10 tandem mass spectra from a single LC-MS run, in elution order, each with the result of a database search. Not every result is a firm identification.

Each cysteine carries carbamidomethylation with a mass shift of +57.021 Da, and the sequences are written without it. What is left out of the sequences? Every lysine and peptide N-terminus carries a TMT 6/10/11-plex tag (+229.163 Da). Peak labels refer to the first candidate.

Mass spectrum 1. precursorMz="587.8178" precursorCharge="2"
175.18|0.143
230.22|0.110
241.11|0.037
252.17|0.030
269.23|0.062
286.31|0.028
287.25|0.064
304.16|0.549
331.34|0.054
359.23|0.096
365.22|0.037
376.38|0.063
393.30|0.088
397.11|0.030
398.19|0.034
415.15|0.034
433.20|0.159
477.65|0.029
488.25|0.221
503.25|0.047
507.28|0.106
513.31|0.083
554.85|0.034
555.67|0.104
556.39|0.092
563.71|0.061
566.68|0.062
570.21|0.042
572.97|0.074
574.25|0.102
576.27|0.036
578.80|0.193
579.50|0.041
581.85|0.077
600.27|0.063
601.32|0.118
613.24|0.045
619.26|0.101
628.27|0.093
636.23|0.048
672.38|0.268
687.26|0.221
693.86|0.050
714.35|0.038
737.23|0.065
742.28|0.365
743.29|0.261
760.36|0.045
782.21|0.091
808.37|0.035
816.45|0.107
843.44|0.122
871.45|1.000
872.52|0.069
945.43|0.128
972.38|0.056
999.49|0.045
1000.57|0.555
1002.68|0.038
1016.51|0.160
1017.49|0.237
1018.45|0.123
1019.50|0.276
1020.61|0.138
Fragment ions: 175.18 [y1]; 304.16 [y2]; 503.25 [y4]; 252.17 [y4++]; 574.25 [y5]; 687.26 [y6]; 816.45 [y7]; 359.23 [b1]; 488.25 [b2]; 601.32 [b3]; 672.38 [b4]; 871.45 [b6]; 1000.57 [b7]; 415.15 [y3-NH3]; 331.34 [a1]; 843.44 [a6]; 578.80 [precursor-H2O++]; 872.52 [b6 isotope]
Possible peptides:
#1 EELAAQER (0.95)
Modified residues: only the fixed ones
Chemical formula: C46[13C]4H84N13[15N]O18
Explained intensity: 49%
Taxon: Paratrimastix pyriformis
Measured neutral mass: 1173.621 Da
Residues whose order the peaks leave open: A5-Q6

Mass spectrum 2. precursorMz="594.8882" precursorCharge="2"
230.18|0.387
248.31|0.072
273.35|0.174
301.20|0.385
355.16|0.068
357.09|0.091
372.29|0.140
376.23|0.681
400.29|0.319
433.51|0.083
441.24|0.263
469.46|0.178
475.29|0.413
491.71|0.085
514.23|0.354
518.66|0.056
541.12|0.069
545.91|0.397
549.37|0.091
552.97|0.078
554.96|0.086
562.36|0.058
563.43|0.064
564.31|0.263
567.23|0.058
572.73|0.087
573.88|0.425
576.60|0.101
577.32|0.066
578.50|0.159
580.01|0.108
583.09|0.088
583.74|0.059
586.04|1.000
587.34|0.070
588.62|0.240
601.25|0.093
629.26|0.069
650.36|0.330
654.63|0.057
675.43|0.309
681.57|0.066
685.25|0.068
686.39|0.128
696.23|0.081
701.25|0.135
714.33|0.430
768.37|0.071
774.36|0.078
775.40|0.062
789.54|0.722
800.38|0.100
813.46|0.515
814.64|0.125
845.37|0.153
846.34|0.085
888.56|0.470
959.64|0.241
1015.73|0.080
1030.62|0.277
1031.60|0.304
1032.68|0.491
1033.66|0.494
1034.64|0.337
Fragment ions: 376.23 [y1]; 475.29 [y2]; 675.43 [y4]; 789.54 [y5]; 888.56 [y6]; 301.20 [b1]; 400.29 [b2]; 514.23 [b3]; 601.25 [b4]; 714.33 [b5]; 813.46 [b6]; 372.29 [a2]; 686.39 [a5]; 586.04 [precursor-H2O++]; 814.64 [b6 isotope]
Possible peptides:
#1 AVNSLVK (0.95)
Modified residues: only the fixed ones
Chemical formula: C48[13C]8H99N11[15N]2O14
Explained intensity: 44%
Taxon: Paratrimastix pyriformis
Measured neutral mass: 1187.762 Da
Residues whose order the peaks leave open: none

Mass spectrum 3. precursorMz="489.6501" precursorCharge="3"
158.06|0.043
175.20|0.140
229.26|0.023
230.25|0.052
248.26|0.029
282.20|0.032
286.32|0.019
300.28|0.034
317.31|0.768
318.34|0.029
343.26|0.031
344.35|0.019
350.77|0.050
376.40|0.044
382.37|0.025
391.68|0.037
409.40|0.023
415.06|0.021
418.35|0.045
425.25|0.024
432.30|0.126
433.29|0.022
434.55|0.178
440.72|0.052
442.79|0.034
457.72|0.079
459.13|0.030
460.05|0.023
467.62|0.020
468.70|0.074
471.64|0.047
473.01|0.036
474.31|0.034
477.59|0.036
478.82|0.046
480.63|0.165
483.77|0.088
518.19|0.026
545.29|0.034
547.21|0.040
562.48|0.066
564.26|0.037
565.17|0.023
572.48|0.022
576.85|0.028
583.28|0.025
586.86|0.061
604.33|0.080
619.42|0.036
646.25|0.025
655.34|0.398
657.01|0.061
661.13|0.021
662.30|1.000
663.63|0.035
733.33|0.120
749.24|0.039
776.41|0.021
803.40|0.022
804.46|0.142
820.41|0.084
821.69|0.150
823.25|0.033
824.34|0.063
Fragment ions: none made
Possible peptides: not identified
Measured neutral mass: 1465.928 Da

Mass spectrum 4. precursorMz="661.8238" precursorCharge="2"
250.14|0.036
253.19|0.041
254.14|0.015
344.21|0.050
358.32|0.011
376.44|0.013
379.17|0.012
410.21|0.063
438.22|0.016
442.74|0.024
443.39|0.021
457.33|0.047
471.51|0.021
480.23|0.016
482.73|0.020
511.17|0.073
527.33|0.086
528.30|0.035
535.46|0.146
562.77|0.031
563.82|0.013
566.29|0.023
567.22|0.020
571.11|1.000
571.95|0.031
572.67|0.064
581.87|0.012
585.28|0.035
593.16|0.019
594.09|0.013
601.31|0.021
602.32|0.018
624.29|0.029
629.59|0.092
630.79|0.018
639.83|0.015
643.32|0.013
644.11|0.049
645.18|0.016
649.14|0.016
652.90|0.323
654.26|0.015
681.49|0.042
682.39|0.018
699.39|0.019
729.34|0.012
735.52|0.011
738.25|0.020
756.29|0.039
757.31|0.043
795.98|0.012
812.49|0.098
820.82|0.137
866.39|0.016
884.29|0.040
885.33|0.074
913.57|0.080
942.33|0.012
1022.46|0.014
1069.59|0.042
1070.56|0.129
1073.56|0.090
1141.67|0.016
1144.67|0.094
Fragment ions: none made
Possible peptides: no confident match
Measured neutral mass: 1321.633 Da

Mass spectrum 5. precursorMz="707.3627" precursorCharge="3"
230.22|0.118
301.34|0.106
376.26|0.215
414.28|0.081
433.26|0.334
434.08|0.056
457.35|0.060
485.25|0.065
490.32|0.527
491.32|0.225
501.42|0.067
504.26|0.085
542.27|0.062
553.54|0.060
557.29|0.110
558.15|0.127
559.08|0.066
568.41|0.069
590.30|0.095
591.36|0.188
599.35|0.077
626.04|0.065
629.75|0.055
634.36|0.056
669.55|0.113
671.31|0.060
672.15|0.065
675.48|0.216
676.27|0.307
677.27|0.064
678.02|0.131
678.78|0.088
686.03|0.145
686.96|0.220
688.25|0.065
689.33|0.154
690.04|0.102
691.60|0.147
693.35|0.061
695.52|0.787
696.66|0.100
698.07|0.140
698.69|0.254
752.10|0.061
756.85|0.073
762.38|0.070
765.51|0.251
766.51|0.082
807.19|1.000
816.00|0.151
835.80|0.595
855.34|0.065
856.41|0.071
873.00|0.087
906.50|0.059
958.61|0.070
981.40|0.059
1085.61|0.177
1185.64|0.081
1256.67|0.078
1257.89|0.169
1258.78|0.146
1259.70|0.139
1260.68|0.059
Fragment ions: 376.26 [y1]; 433.26 [y2]; 490.32 [y3]; 591.36 [y4]; 629.75 [y10++]; 807.19 [y14++]; 599.35 [b9++]; 816.00 [b13++]; 873.00 [b15++]; 675.48 [y5-NH3]; 906.50 [y7-NH3]; 669.55 [y11-H2O++]; 590.30 [b9-H2O++]; 504.26 [y8-NH3++ or y8-H2O++]; 765.51 [b12++ or b5]; 434.08 [y2 isotope]; 491.32 [y3 isotope]
Possible peptides:
#1 YDGLSPSFTCATTGGK (0.90)
Modified residues: only the fixed ones
Chemical formula: C87[13C]8H148N20[15N]2O30S
Explained intensity: 38%
Taxon: Paratrimastix pyriformis
Measured neutral mass: 2119.066 Da
Residues whose order the peaks leave open: Y1-D2, G3-P6, S7-T9, C10-T12

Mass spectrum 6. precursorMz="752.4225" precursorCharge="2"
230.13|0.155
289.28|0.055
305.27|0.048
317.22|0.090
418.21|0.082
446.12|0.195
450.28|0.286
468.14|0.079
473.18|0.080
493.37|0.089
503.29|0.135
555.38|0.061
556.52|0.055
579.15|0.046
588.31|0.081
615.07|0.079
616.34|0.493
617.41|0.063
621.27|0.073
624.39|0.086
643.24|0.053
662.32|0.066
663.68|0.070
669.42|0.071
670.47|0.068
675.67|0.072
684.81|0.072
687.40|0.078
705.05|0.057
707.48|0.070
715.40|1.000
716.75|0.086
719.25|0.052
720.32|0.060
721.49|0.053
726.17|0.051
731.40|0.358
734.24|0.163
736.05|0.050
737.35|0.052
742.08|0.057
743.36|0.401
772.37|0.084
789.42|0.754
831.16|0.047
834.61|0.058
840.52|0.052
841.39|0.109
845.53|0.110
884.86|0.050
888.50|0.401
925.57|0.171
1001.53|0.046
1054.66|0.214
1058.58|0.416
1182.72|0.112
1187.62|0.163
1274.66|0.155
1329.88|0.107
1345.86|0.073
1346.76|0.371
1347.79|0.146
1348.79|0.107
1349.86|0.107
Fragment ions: 579.15 [y4]; 789.42 [y6]; 888.50 [y7]; 1001.53 [y8]; 503.29 [b3]; 616.34 [b4]; 715.40 [b5]; 925.57 [b7]; 1182.72 [b9]; 772.37 [y6-NH3]; 317.22 [a1]; 588.31 [a4]; 687.40 [a5]; 743.36 [precursor-H2O++]; 617.41 [b4 isotope]
Possible peptides:
#1 DASLVPLQEFR (0.75)
#2 DASLVPLEQFR (0.05)
#3 anything else (0.20)
Measured neutral mass: 1502.830 Da

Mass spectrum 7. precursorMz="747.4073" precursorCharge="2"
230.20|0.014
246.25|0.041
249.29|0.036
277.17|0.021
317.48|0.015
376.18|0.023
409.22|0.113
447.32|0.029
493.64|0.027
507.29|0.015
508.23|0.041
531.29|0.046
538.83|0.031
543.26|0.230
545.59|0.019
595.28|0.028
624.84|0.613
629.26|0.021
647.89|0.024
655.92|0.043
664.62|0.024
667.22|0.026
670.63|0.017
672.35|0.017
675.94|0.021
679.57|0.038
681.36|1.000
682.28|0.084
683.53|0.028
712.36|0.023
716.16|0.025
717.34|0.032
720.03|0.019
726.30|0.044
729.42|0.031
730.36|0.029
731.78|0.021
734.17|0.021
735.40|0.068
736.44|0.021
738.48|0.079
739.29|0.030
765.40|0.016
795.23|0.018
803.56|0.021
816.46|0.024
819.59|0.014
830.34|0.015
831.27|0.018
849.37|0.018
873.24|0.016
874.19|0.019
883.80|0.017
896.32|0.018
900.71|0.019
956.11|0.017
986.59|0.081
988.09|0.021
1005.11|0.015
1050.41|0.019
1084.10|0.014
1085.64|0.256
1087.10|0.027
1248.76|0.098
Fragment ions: none made
Possible peptides: not identified
Measured neutral mass: 1492.800 Da

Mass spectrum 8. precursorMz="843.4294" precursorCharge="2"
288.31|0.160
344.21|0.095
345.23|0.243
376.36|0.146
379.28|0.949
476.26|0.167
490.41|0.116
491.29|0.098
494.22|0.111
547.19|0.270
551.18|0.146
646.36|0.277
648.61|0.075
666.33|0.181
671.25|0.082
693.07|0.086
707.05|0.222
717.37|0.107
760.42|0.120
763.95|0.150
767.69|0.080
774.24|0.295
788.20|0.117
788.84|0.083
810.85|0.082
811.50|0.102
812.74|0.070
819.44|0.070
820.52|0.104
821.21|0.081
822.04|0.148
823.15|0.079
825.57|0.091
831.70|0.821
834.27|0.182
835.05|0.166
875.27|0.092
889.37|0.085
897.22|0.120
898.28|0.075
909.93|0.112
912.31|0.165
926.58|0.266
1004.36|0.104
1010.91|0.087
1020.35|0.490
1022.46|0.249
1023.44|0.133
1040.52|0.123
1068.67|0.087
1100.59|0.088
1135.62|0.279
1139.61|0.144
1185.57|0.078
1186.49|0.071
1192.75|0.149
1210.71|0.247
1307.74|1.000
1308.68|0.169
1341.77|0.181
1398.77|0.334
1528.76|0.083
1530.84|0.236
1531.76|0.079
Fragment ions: 288.31 [y2]; 760.42 [y6]; 889.37 [y7]; 1020.35 [y8]; 1135.62 [y9]; 551.18 [b3]; 666.33 [b4]; 926.58 [b6]; 1398.77 [b10]; 646.36 [y5-NH3]; 648.61 [b4-H2O]
Possible peptides:
#1 YSADMEPFLDLR (0.25)
#2 anything else (0.75)
Measured neutral mass: 1684.844 Da

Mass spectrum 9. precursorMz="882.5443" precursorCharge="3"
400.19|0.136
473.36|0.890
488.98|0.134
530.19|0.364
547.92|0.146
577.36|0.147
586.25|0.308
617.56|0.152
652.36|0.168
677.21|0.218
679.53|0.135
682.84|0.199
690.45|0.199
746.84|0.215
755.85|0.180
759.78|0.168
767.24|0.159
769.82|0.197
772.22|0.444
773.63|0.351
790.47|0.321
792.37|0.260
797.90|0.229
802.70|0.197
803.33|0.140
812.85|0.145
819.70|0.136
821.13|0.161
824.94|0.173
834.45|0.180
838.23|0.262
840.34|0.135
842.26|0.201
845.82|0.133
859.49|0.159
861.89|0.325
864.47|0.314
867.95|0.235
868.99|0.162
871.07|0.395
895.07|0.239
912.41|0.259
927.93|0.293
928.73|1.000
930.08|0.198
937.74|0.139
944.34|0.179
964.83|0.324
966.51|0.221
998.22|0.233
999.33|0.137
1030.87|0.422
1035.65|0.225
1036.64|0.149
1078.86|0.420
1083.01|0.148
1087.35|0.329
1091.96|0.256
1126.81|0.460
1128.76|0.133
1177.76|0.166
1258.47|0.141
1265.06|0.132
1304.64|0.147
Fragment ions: none made
Possible peptides: unknown
Measured neutral mass: 2644.611 Da

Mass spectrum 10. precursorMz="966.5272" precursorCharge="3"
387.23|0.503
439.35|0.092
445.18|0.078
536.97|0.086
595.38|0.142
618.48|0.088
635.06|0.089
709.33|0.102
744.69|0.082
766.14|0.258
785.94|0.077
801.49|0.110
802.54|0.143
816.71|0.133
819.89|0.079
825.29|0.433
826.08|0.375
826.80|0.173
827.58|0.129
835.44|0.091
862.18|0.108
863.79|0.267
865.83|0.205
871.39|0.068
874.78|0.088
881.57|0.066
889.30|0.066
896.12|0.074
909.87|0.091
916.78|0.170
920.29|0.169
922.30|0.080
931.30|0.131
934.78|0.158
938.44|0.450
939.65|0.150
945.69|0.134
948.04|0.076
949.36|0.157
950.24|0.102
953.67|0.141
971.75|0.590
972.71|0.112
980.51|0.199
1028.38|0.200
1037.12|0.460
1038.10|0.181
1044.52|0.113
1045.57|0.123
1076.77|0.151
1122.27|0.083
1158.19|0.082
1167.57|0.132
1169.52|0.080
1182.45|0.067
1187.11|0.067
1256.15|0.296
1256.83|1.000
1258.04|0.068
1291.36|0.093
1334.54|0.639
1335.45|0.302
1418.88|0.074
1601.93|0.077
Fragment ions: none made
Possible peptides: unidentified
Measured neutral mass: 2896.560 Da

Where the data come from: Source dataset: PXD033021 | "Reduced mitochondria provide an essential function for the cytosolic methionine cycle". Material from Paratrimastix pyriformis was analysed. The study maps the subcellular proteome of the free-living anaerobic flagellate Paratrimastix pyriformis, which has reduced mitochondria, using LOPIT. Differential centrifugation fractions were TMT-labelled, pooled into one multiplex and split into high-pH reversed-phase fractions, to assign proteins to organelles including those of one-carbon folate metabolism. Sample conditions: material: cells; tmt channels: differential centrifugation subcellular fractions (LOPIT). The peptides result from digestion with trypsin. Run on Orbitrap Fusion, fragmented with CID. MS2 resolution: low (0.5 m/z tolerance).